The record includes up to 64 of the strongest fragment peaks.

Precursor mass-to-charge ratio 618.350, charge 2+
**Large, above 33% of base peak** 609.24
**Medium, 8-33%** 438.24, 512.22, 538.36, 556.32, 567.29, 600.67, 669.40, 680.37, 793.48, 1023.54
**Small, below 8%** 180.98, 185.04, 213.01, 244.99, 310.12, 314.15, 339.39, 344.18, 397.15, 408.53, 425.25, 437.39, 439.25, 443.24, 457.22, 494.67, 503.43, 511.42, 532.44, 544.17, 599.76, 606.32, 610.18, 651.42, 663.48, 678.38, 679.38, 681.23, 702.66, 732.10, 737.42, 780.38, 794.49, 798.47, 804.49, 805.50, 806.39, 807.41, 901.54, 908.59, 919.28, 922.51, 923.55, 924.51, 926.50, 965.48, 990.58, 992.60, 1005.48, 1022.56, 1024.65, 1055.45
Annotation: y2 +ER[Label:13C(6)] = 310.12; y3 +Q = 438.24; y4 +E = 567.29; y5 +L = 680.37; y6 +L = 793.48; y7 +E = 922.51; y8 +T = 1023.54; y8++ = 512.22; b2 +VL = 213.01; b3 +T = 314.15; b4 +E = 443.24; b5 +L = 556.32; b6 +L = 669.40; b7 +E = 798.47; b8 +Q = 926.50; b9 +E = 1055.45; b4-H2O = 425.25; b5-H2O = 538.36; b6-H2O = 651.42; b7-H2O = 780.38; prec-H2O++ = 609.24; y3 M+1 = 439.25; y5 M+1 = 681.23; y6 M+1 = 794.49; y7 M+1 = 923.55; y8 M+1 = 1024.65
Call: VLTELLEQER[Label:13C(6)], probability 99%
Elemental formula: C47[13C]6H92N14O19; Backbone bonds with an ion: 8 of 9; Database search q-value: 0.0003; Protein match: Treacle protein (TCOF1, Q13428)

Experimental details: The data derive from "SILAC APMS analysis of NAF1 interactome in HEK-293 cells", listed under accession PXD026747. Sample organism: Homo sapiens. Experimental condition: strain: Flp-In T-REx 293; material: cells; time: 3 h induction. The protease here was trypsin. Acquisition instrument: LTQ Orbitrap Elite. Fragments were measured at unit resolution, so match them within 0.5 m/z.